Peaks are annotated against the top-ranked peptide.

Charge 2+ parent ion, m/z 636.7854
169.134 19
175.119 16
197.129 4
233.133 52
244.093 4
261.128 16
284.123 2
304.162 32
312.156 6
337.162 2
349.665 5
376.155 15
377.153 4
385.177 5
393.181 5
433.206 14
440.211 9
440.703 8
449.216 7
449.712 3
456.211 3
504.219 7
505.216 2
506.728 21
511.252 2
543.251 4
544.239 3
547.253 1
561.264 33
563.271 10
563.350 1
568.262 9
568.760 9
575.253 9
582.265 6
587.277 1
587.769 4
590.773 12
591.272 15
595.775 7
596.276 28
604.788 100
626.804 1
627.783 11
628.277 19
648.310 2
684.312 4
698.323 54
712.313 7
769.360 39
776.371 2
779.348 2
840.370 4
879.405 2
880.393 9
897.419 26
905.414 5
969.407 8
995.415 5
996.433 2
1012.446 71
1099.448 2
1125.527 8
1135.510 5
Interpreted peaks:
y1 175.119
y2 304.162
y3 433.206
y4 561.264
y5 698.323
y5++ 349.665
y6 769.360
y7 897.419
y7++ 449.216
y8 1012.446
y8++ 506.728
y9 1125.527
y9++ 563.271
b2 261.128
b3 376.155
b4 504.219
b5 575.253
b6 712.313
b7 840.370
b8 969.407
y4-H2O 543.251
y4-NH3 544.239
y7-H2O 879.405
y7-NH3 880.393
y7-H2O++ 440.211
y7-NH3++ 440.703
y8-NH3 995.415
b2-CH4SO 197.129
b3-CH4SO 312.156
b5-CH4SO 511.252
b6-CH4SO 648.310
b7-CH4SO 776.371
b8-CH4SO 905.414
a2 233.133
a5 547.253
a6 684.312
precursor-CH4SO++ 604.788
precursor-H2O++ 627.783
precursor-NH3++ 628.277
DQ internal 244.093
QAH internal 337.162
Rank 1: M(+15.99)IDQAHQEER - 0.99
Elemental formula: C50H81N17O20S | Mass error: -0.2 ppm | Matched intensity: 82% | Protein match: Eukaryotic translation initiation factor 3 subunit K (EIF3K, Q9UBQ5) | Protein positions: 88-97 | Neutral mass: 1271.556 Da

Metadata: The material is from Homo sapiens. The sample: run type: fraction series; strain: Jurkat; material: cell lysate; extract: ubiquitinated peptides (COFRADIC enrichment); method: Q Exactive. Fragmentation type: HCD.